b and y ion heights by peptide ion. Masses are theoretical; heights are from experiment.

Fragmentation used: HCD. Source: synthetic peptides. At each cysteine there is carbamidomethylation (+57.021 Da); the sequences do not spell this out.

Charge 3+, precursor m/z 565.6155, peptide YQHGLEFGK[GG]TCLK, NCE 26
• 147.11 → 15 = y1
• 260.20 → 6 = y2
• 292.13 → 20 = b2
• 364.67 → 10 = b6++
• 382.21 → 15 = y5++
• 410.72 → 24 = y6++
• 420.23 → 11 = y3
• 429.19 → 11 = b3
• 438.21 → 6 = b7++
• 484.26 → 37 = y7++
• 486.21 → 2 = b4
• 521.28 → 44 = y4
• 548.78 → 4 = y8++
• 587.79 → 14 = b9++
• 599.29 → 9 = b5
• 605.32 → 4 = y9++
• 633.83 → 14 = y10++
• 702.36 → 100 = y11++
• 718.32 → 4 = b11++
• 728.34 → 37 = b6
• 763.41 → 15 = y5
• 766.39 → 5 = y12++
• 774.87 → 9 = b12++
• 820.43 → 42 = y6
• 875.40 → 12 = b7
• 932.43 → 7 = b8
• 967.50 → 16 = y7
• 1096.55 → 4 = y8

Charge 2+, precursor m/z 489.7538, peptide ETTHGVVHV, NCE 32
• 118.09 → 6 = y1
• 231.10 → 9 = b2
• 255.15 → 100 = y2
• 324.18 → 58 = y6++
• 354.21 → 20 = y3
• 374.71 → 32 = y7++
• 425.23 → 15 = y8++
• 431.21 → 38 = b8++
• 469.20 → 9 = b4
• 510.30 → 63 = y5
• 526.23 → 16 = b5
• 625.29 → 49 = b6
• 647.36 → 34 = y6
• 724.36 → 67 = b7
• 748.41 → 21 = y7
• 861.42 → 6 = b8

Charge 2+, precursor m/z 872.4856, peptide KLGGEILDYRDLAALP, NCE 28
• 116.07 → 10 = y1
• 229.15 → 6 = y2
• 242.19 → 3 = b2
• 299.21 → 1 = b3
• 485.27 → 3 = b5
• 598.36 → 6 = b6
• 630.83 → 2 = b11++
• 687.37 → 3 = b12++
• 711.44 → 3 = b7
• 722.89 → 14 = b13++
• 723.39 → 5 = y13++
• 758.41 → 59 = b14++
• 814.95 → 100 = b15++
• 826.47 → 12 = b8
• 918.50 → 13 = y8
• 1033.53 → 3 = y9
• 1146.62 → 6 = y10
• 1259.70 → 3 = y11
• 1388.74 → 2 = y12
• 1445.76 → 1 = y13
• 1502.78 → 3 = y14
• 1515.82 → 2 = b14

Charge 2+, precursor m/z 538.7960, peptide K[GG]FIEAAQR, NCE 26
• 175.12 → 6 = y1
• 303.18 → 5 = y2
• 374.21 → 13 = y3
• 390.21 → 25 = b2
• 445.25 → 22 = y4
• 503.30 → 29 = b3
• 574.29 → 54 = y5
• 632.34 → 8 = b4
• 687.38 → 100 = y6
• 703.38 → 5 = b5
• 774.41 → 3 = b6
• 834.45 → 30 = y7
• 902.47 → 3 = b7

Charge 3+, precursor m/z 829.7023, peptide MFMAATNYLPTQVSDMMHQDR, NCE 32
• 175.12 → 17 = y1
• 279.12 → 75 = b2
• 290.15 → 4 = y2
• 410.16 → 27 = b3
• 418.20 → 8 = y3
• 481.19 → 8 = b4
• 510.21 → 4 = y8++
• 555.26 → 16 = y4
• 623.77 → 4 = y10++
• 653.28 → 3 = b6
• 674.29 → 6 = y11++
• 686.30 → 9 = y5
• 722.82 → 63 = y12++
• 779.36 → 24 = y13++
• 817.34 → 19 = y6
• 860.89 → 5 = y14++
• 917.91 → 4 = y15++
• 932.37 → 11 = y7
• 968.44 → 4 = y16++
• 1003.96 → 5 = y17++
• 1019.40 → 39 = y8
• 1039.48 → 5 = y18++
• 1118.47 → 21 = y9
• 1246.53 → 9 = y10
• 1347.58 → 10 = y11
• 1444.63 → 100 = y12
• 1557.71 → 10 = y13
• 1720.78 → 3 = y14